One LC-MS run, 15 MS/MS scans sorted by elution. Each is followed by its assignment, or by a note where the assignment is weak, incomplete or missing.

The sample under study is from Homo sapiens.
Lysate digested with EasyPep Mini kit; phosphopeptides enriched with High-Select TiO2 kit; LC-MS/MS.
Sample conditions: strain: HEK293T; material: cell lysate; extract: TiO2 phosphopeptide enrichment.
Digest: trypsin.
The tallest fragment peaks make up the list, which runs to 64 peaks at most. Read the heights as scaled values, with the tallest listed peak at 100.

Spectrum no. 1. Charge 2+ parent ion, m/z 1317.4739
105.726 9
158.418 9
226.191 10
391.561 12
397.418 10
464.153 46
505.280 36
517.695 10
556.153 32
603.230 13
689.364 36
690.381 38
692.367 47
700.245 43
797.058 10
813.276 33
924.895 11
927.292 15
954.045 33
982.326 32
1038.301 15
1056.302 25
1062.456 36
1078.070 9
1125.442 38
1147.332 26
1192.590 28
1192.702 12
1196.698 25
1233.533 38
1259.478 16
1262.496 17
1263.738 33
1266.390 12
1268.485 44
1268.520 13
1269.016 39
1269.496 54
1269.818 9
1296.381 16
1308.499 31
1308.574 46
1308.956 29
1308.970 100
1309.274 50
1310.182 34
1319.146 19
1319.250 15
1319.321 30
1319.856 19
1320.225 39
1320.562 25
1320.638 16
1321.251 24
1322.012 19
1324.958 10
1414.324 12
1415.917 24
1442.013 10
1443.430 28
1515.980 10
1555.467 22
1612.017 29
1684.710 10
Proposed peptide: EQES(+79.97)DEEEEEEEEDEPSGATTR (probable)
Modified residues: phosphorylation on S4
Cleavages seen: 6 of 21
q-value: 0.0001
Protein's organism: Homo sapiens
Neutral mass: 2632.933 Da
Order not fixed by the main ion series: E1-E8, E13-E15, P16-S17, G18-R22
Ion assignments: y5 505.28 | y7 689.36 | b6-H3PO4 700.25 | b8-H2O 1038.30 | b8 1056.30 | y10 1062.46 | p-H3PO4²⁺ 1268.49 | b10-H2O 1296.38 | p-NH3²⁺ 1308.96 | y12 1320.56 | b11 1443.43 | b12-NH3 1555.47

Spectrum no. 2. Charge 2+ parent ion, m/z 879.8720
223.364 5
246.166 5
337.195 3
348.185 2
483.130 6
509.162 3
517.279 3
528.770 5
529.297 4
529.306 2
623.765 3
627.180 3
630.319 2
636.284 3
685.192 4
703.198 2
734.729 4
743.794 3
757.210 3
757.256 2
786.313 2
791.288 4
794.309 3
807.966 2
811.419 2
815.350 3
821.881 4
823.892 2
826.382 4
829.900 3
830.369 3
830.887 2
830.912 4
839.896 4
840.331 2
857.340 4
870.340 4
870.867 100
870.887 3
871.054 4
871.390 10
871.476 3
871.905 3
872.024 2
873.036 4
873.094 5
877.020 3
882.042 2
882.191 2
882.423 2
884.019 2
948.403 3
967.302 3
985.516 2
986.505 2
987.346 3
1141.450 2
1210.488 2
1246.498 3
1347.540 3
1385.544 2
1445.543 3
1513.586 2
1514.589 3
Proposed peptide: EQY(+79.97)SDAPEEIRDAR (probable)
Modified residues: phosphorylation on Y3
Cleavages seen: 5 of 13
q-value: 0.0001
Protein's organism: Homo sapiens
Neutral mass: 1757.729 Da
Order not fixed by the main ion series: Q2-D5, P7-I10, R11-D12, A13-R14
Ion assignments: b3-H2O 483.13 | y4 517.28 | y9²⁺ 528.77 | b5-H2O 685.19 | b5 703.20 | b6-NH3 757.21 | y13²⁺ 815.35 | p-H3PO4²⁺ 830.89 | p-H2O²⁺ 870.87 | y8 985.52 | b12 1513.59 | b12 13C 1514.59

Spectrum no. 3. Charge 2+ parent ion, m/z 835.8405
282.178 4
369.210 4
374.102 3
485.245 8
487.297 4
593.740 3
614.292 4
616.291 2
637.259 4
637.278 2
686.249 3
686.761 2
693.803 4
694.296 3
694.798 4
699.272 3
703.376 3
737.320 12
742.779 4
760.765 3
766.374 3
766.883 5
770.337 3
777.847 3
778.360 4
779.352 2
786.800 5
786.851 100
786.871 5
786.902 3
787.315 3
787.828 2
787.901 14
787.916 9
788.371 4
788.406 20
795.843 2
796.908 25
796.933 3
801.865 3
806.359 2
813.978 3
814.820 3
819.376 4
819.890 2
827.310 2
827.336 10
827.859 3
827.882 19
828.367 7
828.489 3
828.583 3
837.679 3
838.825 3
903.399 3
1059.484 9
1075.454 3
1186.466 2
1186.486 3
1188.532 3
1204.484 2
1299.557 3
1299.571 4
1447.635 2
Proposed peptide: VSIS(+79.97)EGDDKIEY(+79.97)R (secure)
Modified residues: phosphorylation on S4 and phosphorylation on Y12
Cleavages seen: 6 of 12
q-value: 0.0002
Protein's organism: Homo sapiens
Neutral mass: 1669.666 Da
Order not fixed by the main ion series: V1-S2, G6-D7, K9-R13
Ion assignments: b3-H2O 282.18 | b4-H3PO4 369.21 | y9-H2O²⁺ 593.74 | y10-H3PO4²⁺ 637.26 | y10²⁺ 686.25 | y11-H3PO4²⁺ 693.80 | y12-H3PO4²⁺ 737.32 | y11²⁺ 742.78 | p-H3PO4²⁺ 786.85 | y5 788.37 | p-NH3²⁺ 827.34 | y6 903.40 | y8 1075.45 | y9-H2O 1186.49 | y9 1204.48

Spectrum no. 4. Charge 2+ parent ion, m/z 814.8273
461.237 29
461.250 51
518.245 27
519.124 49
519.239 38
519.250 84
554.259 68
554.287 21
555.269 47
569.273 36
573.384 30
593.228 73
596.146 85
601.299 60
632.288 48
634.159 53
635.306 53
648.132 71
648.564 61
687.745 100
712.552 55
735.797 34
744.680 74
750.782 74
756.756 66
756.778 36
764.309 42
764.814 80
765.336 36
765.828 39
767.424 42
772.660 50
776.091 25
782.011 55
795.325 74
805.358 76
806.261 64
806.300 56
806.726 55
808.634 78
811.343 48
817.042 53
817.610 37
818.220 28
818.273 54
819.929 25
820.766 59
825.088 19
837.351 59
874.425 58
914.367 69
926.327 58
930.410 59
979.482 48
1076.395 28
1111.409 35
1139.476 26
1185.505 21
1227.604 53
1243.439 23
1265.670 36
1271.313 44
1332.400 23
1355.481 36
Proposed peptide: KFYDY(+79.97)EANMPDR (favoured) / KFY(+79.97)DYEANMPDR (outside chance)
The doubt is over which residue is modified.
Protein's organism: Homo sapiens
Neutral mass: 1627.640 Da
Ion assignments, taking the likeliest candidate: y4 518.25 | b4 554.26 | y5 632.29 | y11²⁺ 750.78 | p-H3PO4²⁺ 765.83 | p-NH3²⁺ 806.30 | b6 926.33 | b8 1111.41

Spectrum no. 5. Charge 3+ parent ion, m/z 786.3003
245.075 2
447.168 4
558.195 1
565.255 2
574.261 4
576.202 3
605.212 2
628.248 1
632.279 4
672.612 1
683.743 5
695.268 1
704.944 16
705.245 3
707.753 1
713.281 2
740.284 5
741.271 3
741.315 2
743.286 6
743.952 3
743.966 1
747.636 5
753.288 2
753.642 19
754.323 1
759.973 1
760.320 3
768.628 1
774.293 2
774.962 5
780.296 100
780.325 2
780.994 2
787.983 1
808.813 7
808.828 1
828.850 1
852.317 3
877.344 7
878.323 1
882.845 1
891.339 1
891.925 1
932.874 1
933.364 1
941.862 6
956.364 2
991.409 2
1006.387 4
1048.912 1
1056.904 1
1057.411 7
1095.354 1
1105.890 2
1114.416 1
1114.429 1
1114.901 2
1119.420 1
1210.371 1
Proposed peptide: EDTEEHHLRDY(+79.97)FEEY(+79.97)GK (secure)
Modified residues: phosphorylation on Y11 and phosphorylation on Y15
Cleavages seen: 15 of 16
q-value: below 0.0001
Protein's organism: Homo sapiens
Neutral mass: 2355.879 Da
Order not fixed by the main ion series: Y15-G16
Ion assignments: b2 245.08 | y3 447.17 | y4-H2O 558.20 | b9-H2O²⁺ 565.26 | b9²⁺ 574.26 | y4 576.20 | LRDY(+79.97) internal 628.25 | y9²⁺ 683.74 | y15³⁺ 704.94 | y5 705.25 | y10²⁺ 740.28 | b6 741.27 | y16³⁺ 743.29 | b11²⁺ 753.29 | p-H3PO4³⁺ 753.64 | p-H2O³⁺ 780.30 | y11²⁺ 808.81 | y6 852.32 | y12²⁺ 877.34 | b7 878.32 | b13-NH3²⁺ 882.85 | b13²⁺ 891.34 | y13-H2O²⁺ 932.87 | y13-NH3²⁺ 933.36 | y13²⁺ 941.86 | b8 991.41 | y14²⁺ 1006.39 | y15²⁺ 1056.90 | y7 1095.35 | b16²⁺ 1105.89 | y16²⁺ 1114.42 | y8 1210.37

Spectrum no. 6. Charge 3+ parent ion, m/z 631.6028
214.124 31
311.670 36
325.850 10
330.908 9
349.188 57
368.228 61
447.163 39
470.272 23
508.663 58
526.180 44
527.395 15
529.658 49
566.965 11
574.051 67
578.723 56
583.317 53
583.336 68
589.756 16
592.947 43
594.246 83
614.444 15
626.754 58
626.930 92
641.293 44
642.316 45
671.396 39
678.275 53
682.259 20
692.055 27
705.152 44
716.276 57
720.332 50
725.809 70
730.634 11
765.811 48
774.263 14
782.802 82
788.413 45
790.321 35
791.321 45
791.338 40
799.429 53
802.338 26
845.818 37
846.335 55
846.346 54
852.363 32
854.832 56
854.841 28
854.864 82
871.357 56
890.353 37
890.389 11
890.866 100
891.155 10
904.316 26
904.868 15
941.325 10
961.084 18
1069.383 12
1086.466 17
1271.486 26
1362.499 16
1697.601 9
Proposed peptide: LAEQAERY(+79.97)DDMAAAMK (probable)
Modified residues: phosphorylation on Y8
Cleavages seen: 7 of 15
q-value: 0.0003
Neutral mass: 1891.787 Da
Order not fixed by the main ion series: Q4-E6, R7-Y8, M11-A13, A14-K16
Ion assignments: y3 349.19 | b6 642.32 | y11-NH3²⁺ 682.26 | y13²⁺ 790.32 | y14-H2O²⁺ 845.82 | y14-NH3²⁺ 846.34 | y8 852.36 | y14²⁺ 854.84 | y15²⁺ 890.35 | b10 1271.49 | y11-H2O 1362.50

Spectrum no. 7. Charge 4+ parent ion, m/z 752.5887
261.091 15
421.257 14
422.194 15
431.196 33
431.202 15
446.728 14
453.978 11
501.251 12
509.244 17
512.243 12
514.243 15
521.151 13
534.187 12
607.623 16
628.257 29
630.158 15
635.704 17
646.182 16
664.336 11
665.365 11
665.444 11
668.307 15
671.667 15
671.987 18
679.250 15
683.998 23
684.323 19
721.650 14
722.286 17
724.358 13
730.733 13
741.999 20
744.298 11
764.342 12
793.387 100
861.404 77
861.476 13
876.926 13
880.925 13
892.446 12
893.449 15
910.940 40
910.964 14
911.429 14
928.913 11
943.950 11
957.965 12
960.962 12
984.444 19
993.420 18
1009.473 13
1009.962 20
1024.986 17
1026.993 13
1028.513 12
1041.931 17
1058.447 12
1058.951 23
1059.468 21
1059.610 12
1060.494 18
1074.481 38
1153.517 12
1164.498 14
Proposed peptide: HVIADQEVMETNRVES(+79.97)VEPSENEASK (favoured) / HVIADQEVMET(+79.97)NRVESVEPSENEASK (outside chance)
The doubt is over which residue is modified.
Protein's organism: Homo sapiens
Neutral mass: 3006.326 Da
Ion assignments, taking the likeliest candidate: b4 421.26 | y8-H2O²⁺ 422.19 | y8²⁺ 431.20 | b8²⁺ 446.73 | b9²⁺ 512.24 | PSENEA internal 628.26 | b6 664.34 | b12²⁺ 684.32 | y7 764.34 | b7 793.39 | y8 861.40 | b8 892.45 | b16-H3PO4²⁺ 910.94 | y17-H3PO4²⁺ 943.95 | b17²⁺ 1009.47 | b18-H3PO4²⁺ 1024.99 | y18²⁺ 1058.45 | y18²⁺ 13C 1058.95

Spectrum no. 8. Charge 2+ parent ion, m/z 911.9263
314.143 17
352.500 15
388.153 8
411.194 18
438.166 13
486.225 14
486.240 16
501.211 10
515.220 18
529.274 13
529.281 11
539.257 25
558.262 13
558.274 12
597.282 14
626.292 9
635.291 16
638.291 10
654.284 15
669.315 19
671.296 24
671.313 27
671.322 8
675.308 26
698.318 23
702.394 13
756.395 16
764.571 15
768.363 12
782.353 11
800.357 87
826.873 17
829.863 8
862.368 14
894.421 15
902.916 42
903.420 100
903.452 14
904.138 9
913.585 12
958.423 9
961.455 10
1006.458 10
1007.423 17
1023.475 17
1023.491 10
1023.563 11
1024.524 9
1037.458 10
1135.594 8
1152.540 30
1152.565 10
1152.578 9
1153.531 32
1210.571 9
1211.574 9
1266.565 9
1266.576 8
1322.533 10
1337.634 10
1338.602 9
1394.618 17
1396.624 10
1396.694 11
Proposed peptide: GLGGSGGAGGPPGTPY(+79.97)ELAK (probable)
Modified residues: phosphorylation on Y16
Cleavages seen: 8 of 19
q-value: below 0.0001
Protein's organism: Homo sapiens
Neutral mass: 1821.838 Da
Order not fixed by the main ion series: G1-L2, G3-G6, G13-T14, P15-K20
Ion assignments: b6-H2O 411.19 | b7 486.23 | b8-H2O 539.26 | y13²⁺ 669.32 | b10 671.31 | b11 768.36 | y6-H2O 782.35 | y6 800.36 | y18²⁺ 826.87 | p-H2O²⁺ 902.92 | p-NH3²⁺ 903.42 | y8 958.42 | b14 1023.49 | y9-H2O 1037.46 | y10 1152.54 | y12 1266.58 | y13 1337.63 | y14 1394.62

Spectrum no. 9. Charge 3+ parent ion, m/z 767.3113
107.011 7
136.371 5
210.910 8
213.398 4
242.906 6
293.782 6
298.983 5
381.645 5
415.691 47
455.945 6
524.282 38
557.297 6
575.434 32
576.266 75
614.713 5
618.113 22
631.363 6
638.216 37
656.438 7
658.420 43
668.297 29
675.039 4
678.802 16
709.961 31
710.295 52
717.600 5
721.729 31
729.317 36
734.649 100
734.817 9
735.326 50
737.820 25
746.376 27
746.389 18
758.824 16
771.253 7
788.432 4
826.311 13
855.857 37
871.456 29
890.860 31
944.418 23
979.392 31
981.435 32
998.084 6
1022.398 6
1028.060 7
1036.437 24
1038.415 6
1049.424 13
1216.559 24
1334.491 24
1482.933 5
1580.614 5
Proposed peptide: GDS(+79.97)KKDDEENY(+79.97)LDLFSHK (uncertain)
Neutral mass: 2298.912 Da
Ion assignments: y5 631.36 | y11-NH3²⁺ 729.32 | p-H3PO4³⁺ 734.65 | y11²⁺ 737.82 | y6 746.39 | b7 826.31 | y9 1216.56

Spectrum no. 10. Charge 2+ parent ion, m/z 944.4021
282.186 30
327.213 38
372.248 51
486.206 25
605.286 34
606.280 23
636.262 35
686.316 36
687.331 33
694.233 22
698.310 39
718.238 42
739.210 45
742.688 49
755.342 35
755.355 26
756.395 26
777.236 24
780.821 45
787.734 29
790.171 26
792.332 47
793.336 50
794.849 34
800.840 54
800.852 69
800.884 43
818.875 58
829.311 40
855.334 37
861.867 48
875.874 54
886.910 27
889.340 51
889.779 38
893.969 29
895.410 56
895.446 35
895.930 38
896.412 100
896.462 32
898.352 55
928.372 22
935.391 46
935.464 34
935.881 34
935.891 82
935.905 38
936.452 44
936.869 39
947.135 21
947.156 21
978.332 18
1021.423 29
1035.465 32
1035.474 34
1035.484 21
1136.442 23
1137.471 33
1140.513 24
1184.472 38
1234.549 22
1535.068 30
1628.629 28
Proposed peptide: HSGGFLSS(+79.97)PADFSQENK (favoured) / HSGGFLS(+79.97)SPADFSQENK (outside chance)
The doubt is over which residue is modified.
Protein's organism: Homo sapiens
Neutral mass: 1886.790 Da
Ion assignments, taking the likeliest candidate: b5 486.21 | y5 605.29 | y11-H2O²⁺ 636.26 | b7 686.32 | b8-H3PO4 755.34 | y14-H2O²⁺ 794.85 | y16²⁺ 875.87 | p-H3PO4²⁺ 895.41 | p-H2O²⁺ 935.39 | p-NH3²⁺ 935.88 | p-H2O²⁺ 13C 935.89 | b10 1021.42 | y9 1035.47 | b11 1136.44 | y10-H2O 1184.47

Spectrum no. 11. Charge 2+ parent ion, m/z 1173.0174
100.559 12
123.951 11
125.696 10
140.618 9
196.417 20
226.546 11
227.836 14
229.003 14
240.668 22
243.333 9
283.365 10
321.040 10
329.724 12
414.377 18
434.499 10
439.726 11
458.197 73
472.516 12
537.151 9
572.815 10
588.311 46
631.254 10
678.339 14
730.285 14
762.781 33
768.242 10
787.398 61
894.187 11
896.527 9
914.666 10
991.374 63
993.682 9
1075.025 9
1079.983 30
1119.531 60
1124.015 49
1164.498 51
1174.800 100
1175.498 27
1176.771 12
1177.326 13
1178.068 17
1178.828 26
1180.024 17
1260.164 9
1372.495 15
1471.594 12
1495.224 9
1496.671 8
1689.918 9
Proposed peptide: ADRDESS(+79.97)PYAAMLAAQDVAQR (outside chance) / ADRDES(+79.97)SPYAAMLAAQDVAQR (outside chance) / ADRDESSPY(+79.97)AAMLAAQDVAQR (outside chance)
The doubt is over which residue is modified.
Neutral mass: 2344.020 Da
Ion assignments, taking the likeliest candidate: b4 458.20 | y5 588.31 | y7 787.40 | y19²⁺ 1079.98 | p-H3PO4²⁺ 1124.02 | p-NH3²⁺ 1164.50

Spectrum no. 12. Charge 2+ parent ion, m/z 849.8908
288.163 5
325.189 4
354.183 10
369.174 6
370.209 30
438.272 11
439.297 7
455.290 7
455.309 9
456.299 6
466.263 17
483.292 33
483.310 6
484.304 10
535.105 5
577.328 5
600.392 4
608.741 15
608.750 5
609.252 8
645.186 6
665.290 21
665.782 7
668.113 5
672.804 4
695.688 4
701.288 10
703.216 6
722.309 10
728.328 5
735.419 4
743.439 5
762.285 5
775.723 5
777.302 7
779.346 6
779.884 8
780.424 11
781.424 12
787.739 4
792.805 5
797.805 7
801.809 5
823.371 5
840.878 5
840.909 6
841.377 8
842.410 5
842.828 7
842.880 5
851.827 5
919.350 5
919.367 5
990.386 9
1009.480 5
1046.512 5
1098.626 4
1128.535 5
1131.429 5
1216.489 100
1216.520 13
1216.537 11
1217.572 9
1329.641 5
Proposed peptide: AALNLPEAASY(+79.97)DEVR (probable)
Modified residues: phosphorylation on Y11
Cleavages seen: 5 of 14
Protein's organism: Homo sapiens
Neutral mass: 1697.767 Da
Order not fixed by the main ion series: A1-L3, P6-E7, A9-R15
Ion assignments: NLP internal 325.19 | PEAA internal 369.17 | b4 370.21 | LNLP internal 438.27 | b5-NH3 466.26 | b5 483.29 | y10²⁺ 608.75 | y11²⁺ 665.29 | y12²⁺ 722.31 | b8 780.42 | p-H2O²⁺ 840.88 | p-NH3²⁺ 841.38 | y7 919.35 | y8 990.39 | y10 1216.49

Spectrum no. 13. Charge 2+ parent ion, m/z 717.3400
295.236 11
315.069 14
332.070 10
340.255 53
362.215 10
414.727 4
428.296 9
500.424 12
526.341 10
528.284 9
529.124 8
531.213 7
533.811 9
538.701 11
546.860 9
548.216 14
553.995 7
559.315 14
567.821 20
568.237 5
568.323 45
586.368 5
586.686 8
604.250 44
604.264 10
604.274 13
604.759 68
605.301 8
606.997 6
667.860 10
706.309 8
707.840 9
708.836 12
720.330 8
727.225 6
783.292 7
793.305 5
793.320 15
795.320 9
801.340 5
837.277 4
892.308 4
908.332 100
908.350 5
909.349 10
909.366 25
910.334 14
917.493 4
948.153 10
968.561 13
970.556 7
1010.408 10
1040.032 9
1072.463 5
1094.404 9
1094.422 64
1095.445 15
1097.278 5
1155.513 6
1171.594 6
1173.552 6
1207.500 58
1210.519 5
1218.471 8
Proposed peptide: LIIWDSY(+79.97)TTNK (probable)
Modified residues: phosphorylation on Y7
Cleavages seen: 5 of 10
Neutral mass: 1432.665 Da
Order not fixed by the main ion series: S6-T8, T9-K11
Ion assignments: b3 340.26 | b4 526.34 | y8-H2O²⁺ 538.70 | y9²⁺ 604.25 | p-NH3²⁺ 708.84 | y6 793.32 | y7 908.33 | b8 1072.46 | y8 1094.42 | b9-H2O 1155.51 | y9 1207.50

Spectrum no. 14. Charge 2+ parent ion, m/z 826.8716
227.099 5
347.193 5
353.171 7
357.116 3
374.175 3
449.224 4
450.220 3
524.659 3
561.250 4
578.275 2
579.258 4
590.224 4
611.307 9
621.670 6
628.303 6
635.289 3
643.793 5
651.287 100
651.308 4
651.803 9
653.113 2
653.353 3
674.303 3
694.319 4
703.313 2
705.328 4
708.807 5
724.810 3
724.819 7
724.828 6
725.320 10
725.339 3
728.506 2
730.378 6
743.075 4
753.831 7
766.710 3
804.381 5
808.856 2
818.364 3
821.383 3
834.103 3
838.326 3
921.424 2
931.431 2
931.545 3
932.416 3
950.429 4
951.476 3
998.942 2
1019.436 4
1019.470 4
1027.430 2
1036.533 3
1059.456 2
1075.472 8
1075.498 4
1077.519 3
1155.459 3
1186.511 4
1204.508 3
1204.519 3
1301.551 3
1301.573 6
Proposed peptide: FGFPEGSVELY(+79.97)AEK (secure)
Modified residues: phosphorylation on Y11
Cleavages seen: 10 of 13
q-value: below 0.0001
Protein's organism: Homo sapiens
Neutral mass: 1651.729 Da
Order not fixed by the main ion series: F1-G2, A12-K14
Ion assignments: y3 347.19 | FPE internal 374.18 | b4 449.22 | y4 590.22 | b6 635.29 | y11²⁺ 651.29 | y5 703.31 | y12²⁺ 724.82 | y12²⁺ 13C 725.32 | p-NH3²⁺ 818.36 | b8 821.38 | y7 931.43 | b9-H2O 932.42 | b9 950.43 | y9 1075.47 | y10-H2O 1186.51 | y10 1204.51 | y11 1301.57

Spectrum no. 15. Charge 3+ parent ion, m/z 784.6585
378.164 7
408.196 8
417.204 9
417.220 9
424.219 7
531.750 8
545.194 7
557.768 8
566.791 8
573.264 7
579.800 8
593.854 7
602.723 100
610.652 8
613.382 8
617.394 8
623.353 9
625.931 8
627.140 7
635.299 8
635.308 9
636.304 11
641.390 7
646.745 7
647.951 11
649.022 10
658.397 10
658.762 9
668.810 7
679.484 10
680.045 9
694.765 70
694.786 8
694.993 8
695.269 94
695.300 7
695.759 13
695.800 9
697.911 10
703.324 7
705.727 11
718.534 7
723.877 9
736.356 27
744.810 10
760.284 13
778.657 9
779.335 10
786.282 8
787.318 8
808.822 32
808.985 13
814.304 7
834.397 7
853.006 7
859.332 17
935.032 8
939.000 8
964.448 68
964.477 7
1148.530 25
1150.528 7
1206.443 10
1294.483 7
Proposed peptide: KEETFTPMPSPY(+79.97)Y(+79.97)MELTK (probable)
Modified residues: phosphorylation on Y12 and phosphorylation on Y13
Cleavages seen: 6 of 17
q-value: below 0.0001
Protein's organism: Homo sapiens
Neutral mass: 2350.954 Da
Order not fixed by the main ion series: K1-F5, P9-S10, P11-Y12, Y13-K18
Ion assignments: ETF internal 378.16 | b7-H2O²⁺ 408.20 | b7²⁺ 417.20 | y7-H2O²⁺ 545.19 | y8²⁺ 602.72 | b5 635.31 | y10²⁺ 694.77 | y10²⁺ 13C 695.27 | b6 736.36 | b12²⁺ 744.81 | y11²⁺ 760.28 | p-H2O³⁺ 778.66 | y12²⁺ 808.82 | y13²⁺ 859.33 | b8 964.45 | b10 1148.53